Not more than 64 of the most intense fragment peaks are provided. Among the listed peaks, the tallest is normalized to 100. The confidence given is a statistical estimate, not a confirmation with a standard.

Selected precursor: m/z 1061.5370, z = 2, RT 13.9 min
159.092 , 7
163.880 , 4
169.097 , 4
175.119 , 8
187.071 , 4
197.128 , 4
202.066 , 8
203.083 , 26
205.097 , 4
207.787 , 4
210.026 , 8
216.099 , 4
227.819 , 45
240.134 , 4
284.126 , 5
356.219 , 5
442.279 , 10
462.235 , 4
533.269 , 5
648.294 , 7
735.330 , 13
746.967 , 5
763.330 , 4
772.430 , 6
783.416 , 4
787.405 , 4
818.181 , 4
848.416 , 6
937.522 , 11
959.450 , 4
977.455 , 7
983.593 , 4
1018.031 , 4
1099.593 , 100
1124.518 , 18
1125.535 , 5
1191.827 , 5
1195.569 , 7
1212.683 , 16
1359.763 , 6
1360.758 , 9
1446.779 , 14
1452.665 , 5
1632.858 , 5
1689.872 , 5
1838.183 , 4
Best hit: FGVEGGESFIPMVNELIQR
P(correct): 0.60
Other candidates: FGVEGGESFIPMVNEIIQR (0.35)
These differ only by I and L, which have the same mass.
Precursor neutral mass: 2121.059 Da
Peak annotations for the first candidate: 175.119 (y1); 205.097 (b2); 356.219 (ELI internal); 735.330 (a8); 763.330 (b8); 772.430 (y6); 1099.593 (y9); 1212.683 (y10); 1359.763 (y11); 1360.758 (y11 isotope); 1446.779 (y12); 1632.858 (y14); 1689.872 (y15)

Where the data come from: Digestion enzyme: trypsin. For these measurements the instrument was Orbitrap Exploris 240.